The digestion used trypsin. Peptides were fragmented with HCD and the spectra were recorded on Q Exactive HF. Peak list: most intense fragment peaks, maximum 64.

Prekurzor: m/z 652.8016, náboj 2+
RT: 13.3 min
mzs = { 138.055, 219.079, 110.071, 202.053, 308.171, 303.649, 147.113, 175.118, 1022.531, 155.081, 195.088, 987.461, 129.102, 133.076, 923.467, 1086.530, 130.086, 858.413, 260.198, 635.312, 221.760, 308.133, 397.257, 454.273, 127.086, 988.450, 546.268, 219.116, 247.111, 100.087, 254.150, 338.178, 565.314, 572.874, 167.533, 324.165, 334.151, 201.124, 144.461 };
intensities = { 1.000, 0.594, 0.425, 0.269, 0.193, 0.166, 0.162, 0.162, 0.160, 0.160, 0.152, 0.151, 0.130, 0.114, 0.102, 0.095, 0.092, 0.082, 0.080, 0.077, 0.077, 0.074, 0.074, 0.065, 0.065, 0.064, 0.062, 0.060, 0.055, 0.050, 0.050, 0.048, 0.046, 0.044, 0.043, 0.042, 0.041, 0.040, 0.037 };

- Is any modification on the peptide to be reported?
  Yes, the peptide is modified: oxidation on M2 and oxidation on M6.

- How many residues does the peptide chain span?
  The peptide has 11 residues.

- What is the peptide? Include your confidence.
  AM(+15.99)VEEM(+15.99)QGHLK
Posterior probability: 0.99

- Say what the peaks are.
  147.113 → y1 +K
260.198 → y2 +L
397.257 → y3 +H
454.273 → y4 +G
858.413 → y7 +EM(+15.99)Q
987.461 → y8 +E
1086.530 → y9 +V
219.079 → b2 +AM(+15.99)
129.102 → y1-H2O
130.086 → y1-NH3
565.314 → y5-NH3
1022.531 → y9-CH4SO
155.081 → b2-CH4SO
254.150 → b3-CH4SO
308.171 → internal GHL
110.071 → H immonium